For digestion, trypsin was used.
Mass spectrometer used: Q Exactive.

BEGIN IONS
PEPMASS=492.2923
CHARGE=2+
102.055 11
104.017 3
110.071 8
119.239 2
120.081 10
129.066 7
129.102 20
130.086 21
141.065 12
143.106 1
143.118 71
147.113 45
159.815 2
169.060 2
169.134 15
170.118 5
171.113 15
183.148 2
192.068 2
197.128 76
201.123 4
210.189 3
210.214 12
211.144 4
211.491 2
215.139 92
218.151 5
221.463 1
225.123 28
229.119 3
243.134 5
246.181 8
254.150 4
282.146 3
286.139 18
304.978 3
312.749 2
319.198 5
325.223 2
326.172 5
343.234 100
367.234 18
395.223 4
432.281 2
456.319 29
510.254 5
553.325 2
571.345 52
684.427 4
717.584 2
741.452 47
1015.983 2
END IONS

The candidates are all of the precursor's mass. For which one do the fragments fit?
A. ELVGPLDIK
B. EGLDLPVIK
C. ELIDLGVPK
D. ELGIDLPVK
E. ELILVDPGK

Answer: D

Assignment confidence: 99%
Matched peaks: 343.234 (y3), 215.139 (a2), 197.128 (internal-PV), 143.118 (internal-LG-28), 571.345 (y5), 741.452 (y7), 147.113 (y1), 456.319 (y4), 225.123 (b2-18), 130.086 (y1-17), 129.102 (y1-18), 286.139 (internal-GID), 169.134 (internal-PV-28), 171.113 (internal-LG), 102.055 (a1), 246.181 (y2), 326.172 (internal-DLP), 243.134 (b2), 510.254 (b5-18), 684.427 (y6), 201.123 (internal-ID-28), 211.144 (internal-LP), 282.146 (b3-18), 229.119 (internal-ID), 325.223 (y3-18), 183.148 (internal-LP-28)